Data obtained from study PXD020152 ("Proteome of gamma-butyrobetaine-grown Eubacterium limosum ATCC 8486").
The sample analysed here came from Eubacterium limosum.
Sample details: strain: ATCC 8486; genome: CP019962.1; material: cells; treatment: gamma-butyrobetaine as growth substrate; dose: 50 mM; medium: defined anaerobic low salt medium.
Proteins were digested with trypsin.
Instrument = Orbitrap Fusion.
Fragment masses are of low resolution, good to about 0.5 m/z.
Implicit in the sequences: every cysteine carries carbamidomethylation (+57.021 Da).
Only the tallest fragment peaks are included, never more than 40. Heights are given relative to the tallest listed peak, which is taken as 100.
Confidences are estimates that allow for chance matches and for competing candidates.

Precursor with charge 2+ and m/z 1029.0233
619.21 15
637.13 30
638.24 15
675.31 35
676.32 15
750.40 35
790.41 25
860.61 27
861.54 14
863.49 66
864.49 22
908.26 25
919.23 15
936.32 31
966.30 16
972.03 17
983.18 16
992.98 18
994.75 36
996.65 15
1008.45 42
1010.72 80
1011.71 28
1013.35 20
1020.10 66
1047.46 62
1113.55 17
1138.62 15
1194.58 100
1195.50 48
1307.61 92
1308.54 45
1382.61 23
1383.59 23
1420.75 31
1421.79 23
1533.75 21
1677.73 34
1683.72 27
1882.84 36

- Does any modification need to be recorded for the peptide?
  Negative.

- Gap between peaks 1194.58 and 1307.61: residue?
  Gap 113.03: leucine or isoleucine (L/I), residue mass 113.08.

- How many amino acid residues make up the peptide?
  Length: 21 residues.

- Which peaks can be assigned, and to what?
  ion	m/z
b8-18	619.21
b8	637.13
b8 isotope	638.24
y6	675.31
y6 isotope	676.32
b9	750.40
y7	790.41
b10	863.49
b10 isotope	864.49
y17(2+)	908.26
y8	919.23
y18(2+)	936.32
y19(2+)	972.03
b11	1010.72
b11 isotope	1011.71
prec-18(2+)	1020.10
y10	1047.46
b13	1138.62
y11	1194.58
y11 isotope	1195.50
y12	1307.61
y12 isotope	1308.54
b15	1382.61
b15 isotope	1383.59
y13	1420.75
y13 isotope	1421.79
y14	1533.75
y16	1677.73
b18	1683.72
b20	1882.84

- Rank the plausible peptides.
  GGAGHGSLIIFGAEDVSDAKR
Estimated confidence: 99%
Close rivals: -

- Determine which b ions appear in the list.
  b8, b9, b10, b11, b13, b15, b18 and b20.

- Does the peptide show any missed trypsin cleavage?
  Uncut after K20; total 1.